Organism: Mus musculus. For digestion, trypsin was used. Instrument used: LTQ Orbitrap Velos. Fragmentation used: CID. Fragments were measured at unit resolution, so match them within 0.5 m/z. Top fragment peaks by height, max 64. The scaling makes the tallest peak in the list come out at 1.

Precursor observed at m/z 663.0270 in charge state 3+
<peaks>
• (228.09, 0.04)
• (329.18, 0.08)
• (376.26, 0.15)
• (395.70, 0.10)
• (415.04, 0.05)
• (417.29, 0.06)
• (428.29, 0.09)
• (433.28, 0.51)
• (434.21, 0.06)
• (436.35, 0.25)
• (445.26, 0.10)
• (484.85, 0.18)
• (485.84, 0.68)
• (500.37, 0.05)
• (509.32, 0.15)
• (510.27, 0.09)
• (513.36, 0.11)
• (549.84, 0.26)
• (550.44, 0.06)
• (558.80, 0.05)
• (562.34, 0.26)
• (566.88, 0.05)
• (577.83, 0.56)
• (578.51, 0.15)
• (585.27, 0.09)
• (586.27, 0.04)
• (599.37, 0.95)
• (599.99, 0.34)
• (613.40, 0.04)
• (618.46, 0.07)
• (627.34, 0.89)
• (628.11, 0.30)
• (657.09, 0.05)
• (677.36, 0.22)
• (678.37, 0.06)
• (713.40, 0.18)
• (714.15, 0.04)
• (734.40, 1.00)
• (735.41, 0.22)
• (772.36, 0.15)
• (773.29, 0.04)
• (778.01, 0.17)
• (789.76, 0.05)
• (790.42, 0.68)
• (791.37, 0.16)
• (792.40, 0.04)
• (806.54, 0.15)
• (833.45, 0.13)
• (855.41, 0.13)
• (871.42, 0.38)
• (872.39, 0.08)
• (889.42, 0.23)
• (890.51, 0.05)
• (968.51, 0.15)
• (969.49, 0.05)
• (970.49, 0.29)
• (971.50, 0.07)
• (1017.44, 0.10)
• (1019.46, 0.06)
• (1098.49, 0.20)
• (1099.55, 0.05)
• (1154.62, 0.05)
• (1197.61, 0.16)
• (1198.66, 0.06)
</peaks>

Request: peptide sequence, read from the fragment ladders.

The 3+ precursor at m/z 663.0270 corresponds to a neutral mass of 1986.059 Da.

y ladder, starting at 19.018 for water plus a proton, read from the C-terminus:
y1 376.26: +357.24 = K(+229.16)
y2 433.28: +57.02 = G
y3 562.34: +129.06 = E
y4 790.42: +228.08 = C(+125.05)
y5 889.42: +99.00 = V
y6 1017.44: +128.02 = Q
How far from the last y ion to MH+? 969.63 = an unassigned stretch

b series, read from the N-terminus, beginning at a proton (1.007):
b ion 772.36: +771.35 = an unassigned stretch
b ion 871.42: +99.06 = V
b ion 970.49: +99.07 = V
b ion 1197.61: +227.12 = tentatively A + R, or L/I + N, or Q + V, order unknown

Together the steps give <gap 771.35>VVQVC[+125.0477]EGK[+229.1629], with each open stretch written as its mass.

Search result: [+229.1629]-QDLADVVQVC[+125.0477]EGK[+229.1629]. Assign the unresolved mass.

[+229.1629]-QDLAD weighs 771.397, for the gap of 771.35.
The peptide's calculated mass is 1986.050 Da.

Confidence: firm, 99%
Peak assignments: b9^2 = 599.37, y4 = 790.42, b7^2 = 485.84, y2 = 433.28, b6 = 871.42, b7 = 970.49, y3 = 562.34, b8^2 or y7-H2O^2 = 549.84, b6^2 = 436.35, y5 = 889.42, b8 or y7-H2O = 1098.49, b10^2 = 713.40, b11^2 = 778.01, y4+i = 791.37, b9 = 1197.61, y6^2 = 509.32, y1 = 376.26, b12^2 or y12-H2O^2 = 806.54, b5 = 772.36, a2 or y5^2 = 445.26, y6 = 1017.44, y4^2 = 395.70, b7+i = 971.50, b9+i = 1198.66, y2+i = 434.21, y6-H2O^2 = 500.37, y7^2 = 558.80, y5+i = 890.51